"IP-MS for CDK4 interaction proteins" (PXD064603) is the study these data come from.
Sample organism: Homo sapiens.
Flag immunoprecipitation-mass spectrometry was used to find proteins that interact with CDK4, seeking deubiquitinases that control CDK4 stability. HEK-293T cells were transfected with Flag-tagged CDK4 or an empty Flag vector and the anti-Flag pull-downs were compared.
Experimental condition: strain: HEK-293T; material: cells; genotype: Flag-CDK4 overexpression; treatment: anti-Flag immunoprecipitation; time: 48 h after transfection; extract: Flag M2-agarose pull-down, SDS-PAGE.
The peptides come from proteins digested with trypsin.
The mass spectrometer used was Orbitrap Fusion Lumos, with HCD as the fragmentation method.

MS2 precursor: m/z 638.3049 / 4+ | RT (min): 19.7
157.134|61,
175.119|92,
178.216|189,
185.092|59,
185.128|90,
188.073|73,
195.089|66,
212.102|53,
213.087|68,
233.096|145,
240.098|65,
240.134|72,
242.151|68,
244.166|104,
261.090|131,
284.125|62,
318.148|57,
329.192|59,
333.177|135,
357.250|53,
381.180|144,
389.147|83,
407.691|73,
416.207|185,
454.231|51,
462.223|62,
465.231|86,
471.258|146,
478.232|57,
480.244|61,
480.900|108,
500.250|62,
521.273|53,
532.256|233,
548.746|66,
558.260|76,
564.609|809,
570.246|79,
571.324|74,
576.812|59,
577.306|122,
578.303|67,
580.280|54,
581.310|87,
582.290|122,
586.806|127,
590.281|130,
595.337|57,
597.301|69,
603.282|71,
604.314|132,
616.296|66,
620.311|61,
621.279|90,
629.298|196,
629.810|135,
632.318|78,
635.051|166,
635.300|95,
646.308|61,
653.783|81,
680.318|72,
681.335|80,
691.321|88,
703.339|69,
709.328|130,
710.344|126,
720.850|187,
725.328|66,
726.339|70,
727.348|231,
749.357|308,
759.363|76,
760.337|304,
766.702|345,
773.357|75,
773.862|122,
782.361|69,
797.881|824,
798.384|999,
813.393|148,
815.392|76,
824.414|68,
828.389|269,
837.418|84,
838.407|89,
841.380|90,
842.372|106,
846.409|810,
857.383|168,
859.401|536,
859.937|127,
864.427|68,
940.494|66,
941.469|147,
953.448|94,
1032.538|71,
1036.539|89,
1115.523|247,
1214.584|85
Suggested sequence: MEQKENVPPGPEVC(pam)ITHQEGEK (high)
Modified residues: propionamide on C14; Elemental formula: C107H172N30O38S2; Intensity explained: 56%; Bonds covered: 15 of 21; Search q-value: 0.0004; Species: Homo sapiens
Peaks accounted for:
333.177  y3
462.223  y4
590.281  y5
727.348  y6
828.389  y7
941.469  y8
1115.523  y9
558.260  y9++
1214.584  y10
720.850  y12++
480.900  y12+++
749.357  y13++
797.881  y14++
532.256  y14+++
846.409  y15++
564.609  y15+++
261.090  b2
389.147  b3
760.337  b6
859.401  b7
709.328  y6-H2O
837.418  y15-H2O++
841.380  b7-H2O
842.372  b7-NH3
233.096  a2
284.125  GPE internal
381.180  PGPE internal
471.258  KENV internal
478.232  PPGPE internal
480.244  PGPEV internal
500.250  QKEN internal
798.384  y14++ isotope